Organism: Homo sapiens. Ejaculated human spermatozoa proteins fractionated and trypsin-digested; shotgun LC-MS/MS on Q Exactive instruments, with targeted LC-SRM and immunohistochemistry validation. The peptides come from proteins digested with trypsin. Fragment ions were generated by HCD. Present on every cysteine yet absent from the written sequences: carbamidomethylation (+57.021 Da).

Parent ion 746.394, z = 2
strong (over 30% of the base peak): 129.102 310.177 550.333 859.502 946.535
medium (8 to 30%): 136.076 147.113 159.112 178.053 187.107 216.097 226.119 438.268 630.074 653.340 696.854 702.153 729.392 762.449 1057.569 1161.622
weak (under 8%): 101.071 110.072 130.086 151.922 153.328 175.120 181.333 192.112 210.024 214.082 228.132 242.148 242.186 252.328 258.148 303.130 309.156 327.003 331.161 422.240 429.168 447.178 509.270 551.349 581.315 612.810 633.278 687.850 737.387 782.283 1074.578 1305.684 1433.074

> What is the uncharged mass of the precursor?
By the relation M = (m/z − 1.00728) × 2, M is 1490.773 Da.

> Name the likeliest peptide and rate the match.
VSGSSQSPPNLKYK
Assignment confidence: high, 99%

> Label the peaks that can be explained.
147.113,y1
310.177,y2
438.268,y3
551.349,y4
762.449,y6
859.502,y7
946.535,y8
1074.578,y9
1161.622,y10
581.315,y10²⁺
1305.684,y12
653.340,y12²⁺
696.854,y13²⁺
187.107,b2
331.161,b4
633.278,b7
129.102,y1-H2O
130.086,y1-NH3
1057.569,y9-NH3
687.850,y13-H2O²⁺
226.119,b3-H2O
159.112,a2
737.387,p-H2O²⁺
216.097,int. SQ
228.132,int. NL
242.186,int. LK
303.130,int. SSQ
309.156,int. PPN
422.240,int. PPNL
550.333,int. PPNLK
101.071,Imm-Q
136.076,Imm-Y

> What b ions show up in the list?
b2, b4 and b7.

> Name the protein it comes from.
A-kinase anchor protein 3 (AKAP3, O75969), residues 202 to 215.

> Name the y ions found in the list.
y1, y2, y3, y4, y6, y7, y8, y9, y10, y12 and y13.